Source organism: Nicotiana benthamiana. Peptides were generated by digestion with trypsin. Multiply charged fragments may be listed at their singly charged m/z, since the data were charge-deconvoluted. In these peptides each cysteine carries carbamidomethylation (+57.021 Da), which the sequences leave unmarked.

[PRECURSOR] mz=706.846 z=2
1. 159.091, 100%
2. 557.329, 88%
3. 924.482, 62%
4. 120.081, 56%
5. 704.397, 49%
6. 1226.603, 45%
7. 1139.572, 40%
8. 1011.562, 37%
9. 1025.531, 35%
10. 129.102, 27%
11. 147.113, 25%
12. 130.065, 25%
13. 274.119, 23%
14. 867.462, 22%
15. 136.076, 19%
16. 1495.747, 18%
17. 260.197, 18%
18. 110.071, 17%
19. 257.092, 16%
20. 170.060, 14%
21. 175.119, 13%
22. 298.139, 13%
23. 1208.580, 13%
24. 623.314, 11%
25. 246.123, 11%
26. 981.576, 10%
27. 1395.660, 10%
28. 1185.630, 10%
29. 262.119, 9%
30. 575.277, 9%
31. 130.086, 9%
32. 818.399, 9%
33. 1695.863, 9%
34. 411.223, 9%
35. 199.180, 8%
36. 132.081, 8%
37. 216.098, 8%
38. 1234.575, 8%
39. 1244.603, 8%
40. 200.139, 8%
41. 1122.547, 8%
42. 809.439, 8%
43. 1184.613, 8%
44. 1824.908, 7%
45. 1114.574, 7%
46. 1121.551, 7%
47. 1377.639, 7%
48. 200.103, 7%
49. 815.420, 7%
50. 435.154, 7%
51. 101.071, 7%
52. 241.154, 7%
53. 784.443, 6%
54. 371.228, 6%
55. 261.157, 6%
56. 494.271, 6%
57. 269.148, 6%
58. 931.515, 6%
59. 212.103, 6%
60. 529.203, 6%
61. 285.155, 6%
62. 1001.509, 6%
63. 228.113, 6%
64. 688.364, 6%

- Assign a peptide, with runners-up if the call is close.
  WSNTGYFPAELK (confidence 0.99)

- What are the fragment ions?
  Imm-F 120.081 | y1-H2O 129.102 | y1-NH3 130.086 | Imm-Y 136.076 | y1 147.113 | Imm-W 159.091 | int(NT) 216.098 | a2 246.123 | y2 260.197 | b2 274.119 | int(PAE) 298.139 | y3-H2O 371.228 | int(PAEL) 411.223 | b5-NH3 529.203 | y5 557.329 | y6 704.397 | y7 867.462 | y8 924.482 | y9 1025.531 | y10-NH3 1122.547 | y10 1139.572 | y11 1226.603

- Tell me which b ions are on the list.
  b2.

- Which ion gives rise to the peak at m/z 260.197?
  m/z 260.197 = y2; the last 2 residues (LK), charge 1+.

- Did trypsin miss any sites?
  Zero missed sites.

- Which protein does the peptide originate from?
  Zinc finger CCCH domain-containing protein 19-like isoform X1 (LOC104220268, A0A1U7VSR9, Nicotiana sylvestris), residues 1221 to 1232 (shared; other genes: 2).